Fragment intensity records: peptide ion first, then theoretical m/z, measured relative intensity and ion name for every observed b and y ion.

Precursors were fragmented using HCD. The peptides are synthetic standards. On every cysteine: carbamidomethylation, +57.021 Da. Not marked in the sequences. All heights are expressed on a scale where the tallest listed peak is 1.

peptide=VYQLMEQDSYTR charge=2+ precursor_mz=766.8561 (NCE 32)
    m/z: 175.119 relInt: 0.11 assignment: y_1
    m/z: 263.139 relInt: 0.31 assignment: b_2
    m/z: 276.167 relInt: 0.09 assignment: y_2
    m/z: 385.177 relInt: 0.01 assignment: y_6^2+
    m/z: 391.198 relInt: 0.64 assignment: b_3
    m/z: 439.230 relInt: 0.08 assignment: y_3
    m/z: 449.699 relInt: 0.01 assignment: y_7^2+
    m/z: 504.282 relInt: 0.11 assignment: b_4
    m/z: 515.219 relInt: 0.01 assignment: y_8^2+
    m/z: 526.262 relInt: 0.40 assignment: y_4
    m/z: 571.761 relInt: 0.01 assignment: y_9^2+
    m/z: 635.322 relInt: 0.02 assignment: b_5
    m/z: 635.790 relInt: 0.01 assignment: y_10^2+
    m/z: 641.289 relInt: 0.22 assignment: y_5
    m/z: 717.322 relInt: 0.01 assignment: y_11^2+
    m/z: 764.365 relInt: 0.01 assignment: b_6
    m/z: 769.348 relInt: 0.39 assignment: y_6
    m/z: 898.390 relInt: 0.71 assignment: y_7
    m/z: 1029.431 relInt: 1.00 assignment: y_8
    m/z: 1142.515 relInt: 0.79 assignment: y_9
    m/z: 1270.573 relInt: 0.28 assignment: y_10
    m/z: 1433.637 relInt: 0.03 assignment: y_11

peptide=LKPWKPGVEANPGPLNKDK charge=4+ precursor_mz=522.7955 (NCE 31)
    m/z: 147.113 relInt: 0.08 assignment: y_1
    m/z: 242.186 relInt: 0.27 assignment: b_2
    m/z: 262.140 relInt: 0.04 assignment: y_2
    m/z: 357.711 relInt: 0.14 assignment: y_6^2+
    m/z: 390.235 relInt: 0.03 assignment: y_3
    m/z: 407.564 relInt: 0.01 assignment: b_11^3+
    m/z: 434.748 relInt: 0.44 assignment: y_8^2+
    m/z: 479.256 relInt: 0.05 assignment: y_14^3+
    m/z: 491.769 relInt: 0.03 assignment: y_9^2+
    m/z: 504.278 relInt: 0.07 assignment: y_4
    m/z: 521.954 relInt: 0.02 assignment: y_15^3+
    m/z: 527.288 relInt: 0.02 assignment: y_10^2+
    m/z: 553.821 relInt: 0.02 assignment: b_10^2+
    m/z: 583.981 relInt: 0.03 assignment: y_16^3+
    m/z: 591.809 relInt: 0.02 assignment: y_11^2+
    m/z: 610.843 relInt: 0.19 assignment: b_11^2+
    m/z: 616.332 relInt: 1.00 assignment: y_17^3+
    m/z: 641.344 relInt: 0.02 assignment: y_12^2+
    m/z: 669.854 relInt: 0.04 assignment: y_13^2+
    m/z: 687.880 relInt: 0.03 assignment: b_13^2+
    m/z: 714.414 relInt: 0.29 assignment: y_6
    m/z: 718.381 relInt: 0.45 assignment: y_14^2+
    m/z: 771.436 relInt: 0.09 assignment: y_7
    m/z: 782.428 relInt: 0.15 assignment: y_15^2+
    m/z: 868.489 relInt: 0.24 assignment: y_8
    m/z: 875.468 relInt: 0.04 assignment: y_16^2+
    m/z: 982.532 relInt: 0.02 assignment: y_9
    m/z: 1053.569 relInt: 0.01 assignment: y_10

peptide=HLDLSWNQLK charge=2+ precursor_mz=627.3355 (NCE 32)
    m/z: 147.113 relInt: 0.21 assignment: y_1
    m/z: 251.150 relInt: 1.00 assignment: b_2
    m/z: 260.197 relInt: 0.18 assignment: y_2
    m/z: 283.650 relInt: 0.01 assignment: b_5^2+
    m/z: 366.177 relInt: 0.23 assignment: b_3
    m/z: 376.690 relInt: 0.04 assignment: b_6^2+
    m/z: 388.255 relInt: 0.08 assignment: y_3
    m/z: 433.711 relInt: 0.10 assignment: b_7^2+
    m/z: 479.261 relInt: 0.16 assignment: b_4
    m/z: 497.741 relInt: 0.07 assignment: b_8^2+
    m/z: 502.298 relInt: 0.17 assignment: y_4
    m/z: 554.283 relInt: 0.01 assignment: b_9^2+
    m/z: 566.293 relInt: 0.23 assignment: b_5
    m/z: 688.378 relInt: 0.11 assignment: y_5
    m/z: 752.373 relInt: 0.14 assignment: b_6
    m/z: 775.410 relInt: 0.22 assignment: y_6
    m/z: 866.416 relInt: 0.17 assignment: b_7
    m/z: 888.494 relInt: 0.23 assignment: y_7
    m/z: 994.474 relInt: 0.23 assignment: b_8
    m/z: 1003.521 relInt: 0.93 assignment: y_8
    m/z: 1107.558 relInt: 0.08 assignment: b_9
    m/z: 1116.605 relInt: 0.45 assignment: y_9

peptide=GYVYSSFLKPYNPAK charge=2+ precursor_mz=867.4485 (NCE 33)
    m/z: 147.113 relInt: 0.20 assignment: y_1
    m/z: 218.150 relInt: 0.09 assignment: y_2
    m/z: 221.092 relInt: 0.79 assignment: b_2
    m/z: 315.203 relInt: 0.55 assignment: y_3
    m/z: 320.160 relInt: 0.57 assignment: b_3
    m/z: 429.246 relInt: 0.16 assignment: y_4
    m/z: 483.224 relInt: 0.03 assignment: b_4
    m/z: 626.340 relInt: 0.13 assignment: y_11^2+
    m/z: 689.362 relInt: 1.00 assignment: y_6
    m/z: 707.872 relInt: 0.22 assignment: y_12^2+
    m/z: 757.406 relInt: 0.05 assignment: y_13^2+
    m/z: 817.457 relInt: 0.31 assignment: y_7
    m/z: 930.541 relInt: 0.23 assignment: y_8
    m/z: 1077.609 relInt: 0.15 assignment: y_9
    m/z: 1164.641 relInt: 0.27 assignment: y_10
    m/z: 1251.673 relInt: 0.39 assignment: y_11
    m/z: 1414.737 relInt: 0.25 assignment: y_12
    m/z: 1419.694 relInt: 0.05 assignment: b_12

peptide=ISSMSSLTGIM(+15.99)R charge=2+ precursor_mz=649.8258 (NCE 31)
    m/z: 175.119 relInt: 0.15 assignment: y_1
    m/z: 201.123 relInt: 0.29 assignment: b_2
    m/z: 288.155 relInt: 0.17 assignment: b_3
    m/z: 322.154 relInt: 0.05 assignment: y_2
    m/z: 435.238 relInt: 0.04 assignment: y_3
    m/z: 492.260 relInt: 0.42 assignment: y_4
    m/z: 593.308 relInt: 0.62 assignment: y_5
    m/z: 706.392 relInt: 0.28 assignment: y_6
    m/z: 793.424 relInt: 0.58 assignment: y_7
    m/z: 880.456 relInt: 1.00 assignment: y_8
    m/z: 1011.496 relInt: 0.22 assignment: y_9
    m/z: 1098.528 relInt: 0.54 assignment: y_10
    m/z: 1185.560 relInt: 0.40 assignment: y_11

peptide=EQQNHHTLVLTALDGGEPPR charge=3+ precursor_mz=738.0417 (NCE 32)
    m/z: 175.119 relInt: 0.15 assignment: y_1
    m/z: 258.108 relInt: 0.10 assignment: b_2
    m/z: 369.224 relInt: 0.61 assignment: y_3
    m/z: 438.191 relInt: 0.22 assignment: b_7^2+
    m/z: 494.733 relInt: 0.39 assignment: b_8^2+
    m/z: 544.268 relInt: 0.55 assignment: b_9^2+
    m/z: 555.289 relInt: 0.10 assignment: y_5
    m/z: 600.810 relInt: 0.20 assignment: b_10^2+
    m/z: 612.310 relInt: 0.95 assignment: y_6
    m/z: 686.852 relInt: 0.05 assignment: b_12^2+
    m/z: 727.337 relInt: 1.00 assignment: y_7
    m/z: 840.421 relInt: 0.59 assignment: y_8
    m/z: 875.375 relInt: 0.05 assignment: b_7
    m/z: 911.458 relInt: 0.46 assignment: y_9
    m/z: 988.460 relInt: 0.11 assignment: b_8
    m/z: 1012.506 relInt: 0.41 assignment: y_10
    m/z: 1087.528 relInt: 0.13 assignment: b_9
    m/z: 1125.590 relInt: 0.24 assignment: y_11

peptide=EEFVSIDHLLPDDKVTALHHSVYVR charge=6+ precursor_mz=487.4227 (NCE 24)
    m/z: 175.119 relInt: 0.05 assignment: y_1
    m/z: 259.092 relInt: 0.11 assignment: b_2
    m/z: 274.187 relInt: 0.08 assignment: y_2
    m/z: 380.709 relInt: 0.23 assignment: y_6^2+
    m/z: 394.884 relInt: 0.02 assignment: y_10^3+
    m/z: 406.161 relInt: 0.03 assignment: b_3
    m/z: 427.907 relInt: 0.06 assignment: y_11^3+
    m/z: 437.251 relInt: 0.32 assignment: y_3
    m/z: 449.238 relInt: 0.13 assignment: y_7^2+
    m/z: 470.605 relInt: 0.08 assignment: y_12^3+
    m/z: 505.229 relInt: 0.03 assignment: b_4
    m/z: 505.780 relInt: 0.04 assignment: y_8^2+
    m/z: 508.948 relInt: 0.54 assignment: y_13^3+
    m/z: 536.319 relInt: 0.05 assignment: y_4
    m/z: 541.299 relInt: 0.08 assignment: y_9^2+
    m/z: 547.290 relInt: 0.05 assignment: y_14^3+
    m/z: 579.641 relInt: 1.00 assignment: y_15^3+
    m/z: 591.823 relInt: 0.27 assignment: y_10^2+
    m/z: 617.336 relInt: 0.14 assignment: y_16^3+
    m/z: 623.351 relInt: 0.15 assignment: y_5
    m/z: 641.357 relInt: 0.24 assignment: y_11^2+
    m/z: 655.030 relInt: 0.05 assignment: y_17^3+
    m/z: 700.716 relInt: 0.03 assignment: y_18^3+
    m/z: 705.404 relInt: 0.03 assignment: y_12^2+
    m/z: 739.059 relInt: 0.05 assignment: y_19^3+
    m/z: 760.410 relInt: 0.07 assignment: y_6
    m/z: 762.918 relInt: 0.04 assignment: y_13^2+
    m/z: 820.431 relInt: 0.03 assignment: y_14^2+
    m/z: 828.424 relInt: 0.04 assignment: b_22^3+
    m/z: 868.958 relInt: 0.03 assignment: y_15^2+
    m/z: 925.500 relInt: 0.05 assignment: y_16^2+

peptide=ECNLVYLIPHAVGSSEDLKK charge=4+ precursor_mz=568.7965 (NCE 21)
    m/z: 147.113 relInt: 0.02 assignment: y_1
    m/z: 290.081 relInt: 0.05 assignment: b_2
    m/z: 360.200 relInt: 0.01 assignment: y_6^2+
    m/z: 388.292 relInt: 0.01 assignment: y_3
    m/z: 390.875 relInt: 0.01 assignment: y_11^3+
    m/z: 404.123 relInt: 0.02 assignment: b_3
    m/z: 423.226 relInt: 0.17 assignment: y_12^3+
    m/z: 460.921 relInt: 0.16 assignment: y_13^3+
    m/z: 498.616 relInt: 0.10 assignment: y_14^3+
    m/z: 517.208 relInt: 0.15 assignment: b_4
    m/z: 552.970 relInt: 1.00 assignment: y_15^3+
    m/z: 585.809 relInt: 0.05 assignment: y_11^2+
    m/z: 585.993 relInt: 0.55 assignment: y_16^3+
    m/z: 616.276 relInt: 0.09 assignment: b_5
    m/z: 623.688 relInt: 0.06 assignment: y_17^3+
    m/z: 632.361 relInt: 0.01 assignment: y_5
    m/z: 634.336 relInt: 0.87 assignment: y_12^2+
    m/z: 661.702 relInt: 0.09 assignment: y_18^3+
    m/z: 690.878 relInt: 0.28 assignment: y_13^2+
    m/z: 705.366 relInt: 0.01 assignment: b_12^2+
    m/z: 709.358 relInt: 0.01 assignment: b_19^3+
    m/z: 715.045 relInt: 0.01 assignment: y_19^3+
    m/z: 719.393 relInt: 0.01 assignment: y_6
    m/z: 747.420 relInt: 0.31 assignment: y_14^2+
    m/z: 779.339 relInt: 0.06 assignment: b_6
    m/z: 828.951 relInt: 0.36 assignment: y_15^2+
    m/z: 863.447 relInt: 0.02 assignment: y_8
    m/z: 878.486 relInt: 0.08 assignment: y_16^2+
    m/z: 892.423 relInt: 0.08 assignment: b_7
    m/z: 962.515 relInt: 0.01 assignment: y_9
    m/z: 1005.507 relInt: 0.01 assignment: b_8
    m/z: 1033.552 relInt: 0.01 assignment: y_10
    m/z: 1267.664 relInt: 0.01 assignment: y_12

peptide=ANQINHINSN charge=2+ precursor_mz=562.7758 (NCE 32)
    m/z: 133.061 relInt: 1.00 assignment: y_1
    m/z: 186.087 relInt: 0.89 assignment: b_2
    m/z: 220.093 relInt: 1.00 assignment: y_2
    m/z: 314.146 relInt: 0.78 assignment: b_3
    m/z: 334.136 relInt: 0.17 assignment: y_3
    m/z: 339.670 relInt: 0.02 assignment: b_6^2+
    m/z: 427.230 relInt: 0.10 assignment: b_4
    m/z: 447.220 relInt: 0.07 assignment: y_4
    m/z: 470.236 relInt: 0.04 assignment: y_8^2+
    m/z: 496.749 relInt: 0.02 assignment: b_9^2+
    m/z: 527.257 relInt: 0.02 assignment: y_9^2+
    m/z: 541.273 relInt: 0.04 assignment: b_5
    m/z: 584.279 relInt: 0.35 assignment: y_5
    m/z: 678.332 relInt: 0.45 assignment: b_6
    m/z: 698.322 relInt: 0.63 assignment: y_6
    m/z: 791.416 relInt: 0.39 assignment: b_7
    m/z: 811.406 relInt: 0.48 assignment: y_7
    m/z: 905.459 relInt: 0.59 assignment: b_8
    m/z: 939.464 relInt: 0.20 assignment: y_8
    m/z: 992.491 relInt: 0.13 assignment: b_9
    m/z: 1053.507 relInt: 0.02 assignment: y_9

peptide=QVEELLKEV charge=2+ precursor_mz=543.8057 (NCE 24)
    m/z: 118.086 relInt: 0.30 assignment: y_1
    m/z: 228.134 relInt: 0.44 assignment: b_2
    m/z: 247.129 relInt: 0.28 assignment: y_2
    m/z: 357.177 relInt: 0.06 assignment: b_3
    m/z: 375.224 relInt: 1.00 assignment: y_3
    m/z: 430.242 relInt: 0.10 assignment: y_7^2+
    m/z: 479.776 relInt: 0.03 assignment: y_8^2+
    m/z: 485.266 relInt: 0.47 assignment: b_8^2+
    m/z: 486.219 relInt: 0.07 assignment: b_4
    m/z: 488.308 relInt: 0.66 assignment: y_4
    m/z: 599.304 relInt: 0.16 assignment: b_5
    m/z: 601.392 relInt: 0.45 assignment: y_5
    m/z: 712.388 relInt: 0.26 assignment: b_6
    m/z: 730.435 relInt: 0.41 assignment: y_6
    m/z: 840.483 relInt: 0.10 assignment: b_7
    m/z: 859.477 relInt: 0.99 assignment: y_7
    m/z: 958.546 relInt: 0.07 assignment: y_8
    m/z: 969.525 relInt: 0.13 assignment: b_8

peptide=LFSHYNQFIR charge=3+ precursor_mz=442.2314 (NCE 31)
    m/z: 175.119 relInt: 0.23 assignment: y_1
    m/z: 261.160 relInt: 0.05 assignment: b_2
    m/z: 288.203 relInt: 0.16 assignment: y_2
    m/z: 435.271 relInt: 0.23 assignment: y_3
    m/z: 485.251 relInt: 0.02 assignment: b_4
    m/z: 489.251 relInt: 0.80 assignment: y_7^2+
    m/z: 532.767 relInt: 0.48 assignment: y_8^2+
    m/z: 563.330 relInt: 0.14 assignment: y_4
    m/z: 606.301 relInt: 0.38 assignment: y_9^2+
    m/z: 648.314 relInt: 0.02 assignment: b_5
    m/z: 677.373 relInt: 0.48 assignment: y_5
    m/z: 762.357 relInt: 0.03 assignment: b_6
    m/z: 840.436 relInt: 1.00 assignment: y_6
    m/z: 890.416 relInt: 0.02 assignment: b_7
    m/z: 977.495 relInt: 0.09 assignment: y_7
    m/z: 1037.484 relInt: 0.01 assignment: b_8
    m/z: 1064.527 relInt: 0.02 assignment: y_8

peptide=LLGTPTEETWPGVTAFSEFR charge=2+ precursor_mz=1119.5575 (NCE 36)
    m/z: 175.119 relInt: 0.07 assignment: y_1
    m/z: 227.175 relInt: 0.08 assignment: b_2
    m/z: 284.197 relInt: 0.06 assignment: b_3
    m/z: 322.187 relInt: 0.14 assignment: y_2
    m/z: 385.245 relInt: 0.02 assignment: b_4
    m/z: 538.262 relInt: 0.02 assignment: y_4
    m/z: 685.330 relInt: 0.05 assignment: y_5
    m/z: 756.367 relInt: 0.05 assignment: y_6
    m/z: 857.415 relInt: 0.12 assignment: y_7
    m/z: 956.484 relInt: 0.02 assignment: y_8
    m/z: 1013.505 relInt: 0.08 assignment: y_9
    m/z: 1110.558 relInt: 1.00 assignment: y_10
    m/z: 1296.637 relInt: 0.16 assignment: y_11
    m/z: 1397.685 relInt: 0.14 assignment: y_12
    m/z: 1526.727 relInt: 0.06 assignment: y_13
    m/z: 1853.870 relInt: 0.02 assignment: y_16